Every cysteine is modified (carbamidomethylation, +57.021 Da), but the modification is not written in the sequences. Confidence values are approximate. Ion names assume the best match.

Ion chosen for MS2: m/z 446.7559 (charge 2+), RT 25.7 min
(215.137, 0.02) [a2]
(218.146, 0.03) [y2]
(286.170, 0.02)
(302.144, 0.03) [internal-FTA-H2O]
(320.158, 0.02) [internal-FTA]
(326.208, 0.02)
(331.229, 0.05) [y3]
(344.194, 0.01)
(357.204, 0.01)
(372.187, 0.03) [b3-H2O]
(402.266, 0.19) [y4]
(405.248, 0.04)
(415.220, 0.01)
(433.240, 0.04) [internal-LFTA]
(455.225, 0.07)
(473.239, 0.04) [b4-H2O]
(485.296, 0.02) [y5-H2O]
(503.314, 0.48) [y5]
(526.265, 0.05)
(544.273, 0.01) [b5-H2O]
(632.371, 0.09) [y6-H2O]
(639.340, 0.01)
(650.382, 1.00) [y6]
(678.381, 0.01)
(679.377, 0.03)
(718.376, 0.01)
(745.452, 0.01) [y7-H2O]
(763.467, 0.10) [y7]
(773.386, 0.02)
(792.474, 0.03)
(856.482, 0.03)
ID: ELFTAIAK
Chance of being right: 99%
Runners-up: none in contention
Formula: C42H69N9O12 | Precursor mass error: -10.4 ppm | Order not shown by the fragments: A7-K8

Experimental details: Sample source (organism): Periconia digitata. Proteomic data were generated to support genome annotation of the fungus Periconia digitata, grown in several liquid media. Mycelium proteins were extracted sequentially with different buffers and analysed by LC-MS/MS. Experimental condition: strain: Y3 (CNCM I-4278); material: mycelium. The digestion used trypsin. The spectra were recorded on timsTOF Pro.